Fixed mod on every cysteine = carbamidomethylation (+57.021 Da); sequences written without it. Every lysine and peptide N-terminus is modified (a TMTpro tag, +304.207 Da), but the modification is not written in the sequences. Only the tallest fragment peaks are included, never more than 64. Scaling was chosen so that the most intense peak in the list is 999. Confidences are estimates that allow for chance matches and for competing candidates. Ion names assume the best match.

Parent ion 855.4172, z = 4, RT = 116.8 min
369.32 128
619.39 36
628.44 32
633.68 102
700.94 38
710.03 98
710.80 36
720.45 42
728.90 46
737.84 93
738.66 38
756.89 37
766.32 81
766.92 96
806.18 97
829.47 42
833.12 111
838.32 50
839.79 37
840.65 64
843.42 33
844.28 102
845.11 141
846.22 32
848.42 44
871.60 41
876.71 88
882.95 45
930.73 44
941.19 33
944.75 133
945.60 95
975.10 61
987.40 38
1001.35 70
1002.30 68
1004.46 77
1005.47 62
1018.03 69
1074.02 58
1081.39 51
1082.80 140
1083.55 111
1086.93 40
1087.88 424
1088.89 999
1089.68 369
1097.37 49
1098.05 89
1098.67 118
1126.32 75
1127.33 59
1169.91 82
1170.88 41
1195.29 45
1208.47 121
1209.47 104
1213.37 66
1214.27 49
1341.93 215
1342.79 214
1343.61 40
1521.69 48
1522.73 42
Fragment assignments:
y3 369.32
y8 1004.46
y13 1521.69
y14++ 839.79
y16++ 944.75
y17++ 1001.35
y18++ 1082.80
y20++ 1169.91
y21++ 1213.37
y23++ 1341.93
b8++ 628.44
b9++ 710.03
b10++ 766.32
b12++ 871.60
b13+++ 633.68
b3-NH3 720.45
b18+++ or b11-H2O++ 806.18
b18++ or y10 1208.47
y8 isotope 1005.47
y13 isotope 1522.73
Proposed peptides:
1) RFEPCSSSYLPLRPSEGFPNYCTPPR: very strong, 99%
Elemental formula: C146[13C]7H229N39[15N]2O44S2; Matched intensity: 28%; Bonds covered: 10 of 25; Protein match: Keratinocyte proline-rich protein (KPRP, Q5T749)

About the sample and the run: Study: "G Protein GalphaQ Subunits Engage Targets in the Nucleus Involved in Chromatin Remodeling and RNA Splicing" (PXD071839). Sample origin: Homo sapiens. Recorded for this sample: strain: HEK293A; material: cells; extract: streptavidin pulldown of biotinylated proteins; multiplexed conditions: Galphaq(Q209L)-TurboID, Galphaq(wild type)-TurboID, TurboID-CaaX control. Protein cleavage by trypsin. Spectra from Orbitrap Fusion, fragmentation method CID. Fragments were measured at unit resolution, so match them within 0.5 m/z.